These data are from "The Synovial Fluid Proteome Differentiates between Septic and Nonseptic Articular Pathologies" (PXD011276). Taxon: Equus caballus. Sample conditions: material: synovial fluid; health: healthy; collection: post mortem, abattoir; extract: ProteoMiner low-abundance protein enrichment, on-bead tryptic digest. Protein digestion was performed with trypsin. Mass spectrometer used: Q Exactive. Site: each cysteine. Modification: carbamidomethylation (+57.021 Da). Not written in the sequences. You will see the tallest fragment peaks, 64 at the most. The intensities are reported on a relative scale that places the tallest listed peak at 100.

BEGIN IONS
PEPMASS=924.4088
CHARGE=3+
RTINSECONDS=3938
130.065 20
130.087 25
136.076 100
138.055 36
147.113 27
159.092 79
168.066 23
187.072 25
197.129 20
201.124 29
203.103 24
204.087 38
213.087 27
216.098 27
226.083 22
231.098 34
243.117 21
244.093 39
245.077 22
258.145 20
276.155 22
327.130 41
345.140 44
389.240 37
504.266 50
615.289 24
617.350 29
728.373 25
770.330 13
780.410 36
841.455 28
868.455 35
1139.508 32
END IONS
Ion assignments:
  147.113 y1+ +K
  276.155 y2+ +E
  389.240 y3+ +L
  504.266 y4+ +D
  617.350 y5+ +L
  780.410 y6+ +Y
  1139.508 y9+ +DED
  244.093 b2+ +EN
  345.140 b3+ +T
  130.087 y1-NH3+
  258.145 y2-H2O+
  226.083 b2-H2O+
  327.130 b3-H2O+
  770.330 b7-H2O+
  216.098 a2+
  187.072 int(EG)
  201.124 int(TV)
  203.103 int(TE-CO)
  213.087 int(TE-H2O)
  231.098 int(TE)
  245.077 int(ED)
  136.076 imm. Y
  159.092 imm. W
Match: ENTVTNEWITEGEEDEDYLDLEK [fairly confident]
Modifications: none
Formula: C118H175N27O50
Error: +2.3 ppm
Explained intensity: 75%
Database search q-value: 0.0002
Protein: Serpin family D member 1 (SERPIND1, F7BM31)
Residues: 61-83
Organism: Equus caballus
Neutral mass: 2770.205 Da
Order taken from the database: E1-N2, V4-E14, D15-D17